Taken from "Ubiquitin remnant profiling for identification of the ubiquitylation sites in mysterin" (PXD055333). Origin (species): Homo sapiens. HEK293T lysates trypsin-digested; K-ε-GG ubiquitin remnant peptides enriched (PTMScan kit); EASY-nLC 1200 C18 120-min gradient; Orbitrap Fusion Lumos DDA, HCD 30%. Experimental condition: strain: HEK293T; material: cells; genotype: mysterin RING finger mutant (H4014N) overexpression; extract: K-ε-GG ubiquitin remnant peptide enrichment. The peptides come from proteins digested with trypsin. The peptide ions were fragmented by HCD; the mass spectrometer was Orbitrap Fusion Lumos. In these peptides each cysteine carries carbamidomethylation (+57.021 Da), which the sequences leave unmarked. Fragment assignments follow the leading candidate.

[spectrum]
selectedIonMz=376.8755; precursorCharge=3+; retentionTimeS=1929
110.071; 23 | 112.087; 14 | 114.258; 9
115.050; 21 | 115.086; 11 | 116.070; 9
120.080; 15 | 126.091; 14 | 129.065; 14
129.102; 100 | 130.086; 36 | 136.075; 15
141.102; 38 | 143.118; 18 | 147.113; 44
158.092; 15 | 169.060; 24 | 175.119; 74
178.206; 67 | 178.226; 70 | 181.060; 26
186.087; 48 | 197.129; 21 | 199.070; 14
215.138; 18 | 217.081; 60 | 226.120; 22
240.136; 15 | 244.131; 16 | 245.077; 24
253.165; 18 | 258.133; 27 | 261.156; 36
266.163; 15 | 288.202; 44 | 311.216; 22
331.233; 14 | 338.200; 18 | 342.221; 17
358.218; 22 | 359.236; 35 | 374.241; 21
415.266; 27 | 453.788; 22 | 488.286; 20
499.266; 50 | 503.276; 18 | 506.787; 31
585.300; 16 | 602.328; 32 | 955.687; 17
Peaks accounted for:
175.119	y1 +R
288.202	y2 +L
359.236	y3 +A
488.286	y4 +E
602.328	y5 +N
186.087	b2 +GQ
585.300	y5-NH3
169.060	b2-NH3
158.092	a2
112.087	Imm-R-NH3
Call: GQVK[GG]NEALR
Confidence in the match: high, 99%
Mods: a diglycine remnant of ubiquitin on K4; Elemental formula: C46H81N17O16; Theoretical neutral mass: 1127.6047 Da; Order taken from the database: G1-Q2, V3-K4